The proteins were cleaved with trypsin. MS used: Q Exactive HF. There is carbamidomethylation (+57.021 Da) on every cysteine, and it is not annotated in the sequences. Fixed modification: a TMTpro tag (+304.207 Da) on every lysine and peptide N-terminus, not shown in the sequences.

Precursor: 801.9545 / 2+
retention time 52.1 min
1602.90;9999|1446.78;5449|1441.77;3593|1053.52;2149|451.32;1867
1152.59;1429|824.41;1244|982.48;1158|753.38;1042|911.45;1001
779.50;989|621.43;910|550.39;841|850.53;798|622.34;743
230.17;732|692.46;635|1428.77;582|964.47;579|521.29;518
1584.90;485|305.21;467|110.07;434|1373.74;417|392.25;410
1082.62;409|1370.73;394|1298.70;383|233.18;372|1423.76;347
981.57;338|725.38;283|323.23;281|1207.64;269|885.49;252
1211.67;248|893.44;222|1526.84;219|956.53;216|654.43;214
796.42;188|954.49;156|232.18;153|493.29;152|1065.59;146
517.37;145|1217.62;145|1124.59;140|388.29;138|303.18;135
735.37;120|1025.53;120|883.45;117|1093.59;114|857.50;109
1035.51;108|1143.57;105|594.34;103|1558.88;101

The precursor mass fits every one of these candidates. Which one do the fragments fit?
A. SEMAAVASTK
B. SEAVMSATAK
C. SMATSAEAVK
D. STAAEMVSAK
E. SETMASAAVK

E - SETMASAAVK. Matched b and y ions by option: 6 for A, 6 for B, 8 for C, 5 for D and 18 for E.

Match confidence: 99%
Matched peaks:
mz,ion
305.21,tag ion
392.25,b1
451.32,y1
493.29,a2
521.29,b2
550.39,y2
594.34,a3
621.43,y3
622.34,b3
692.46,y4
725.38,a4
735.37,b4-H2O
753.38,b4
779.50,y5
796.42,a5
824.41,b5
850.53,y6
883.45,a6
893.44,b6-H2O
911.45,b6
954.49,a7
964.47,b7-H2O
981.57,y7
982.48,b7
1025.53,a8
1035.51,b8-H2O
1053.52,b8
1065.59,y8-NH3
1082.62,y8
1124.59,a9
1152.59,b9
1211.67,y9
1602.90,precursor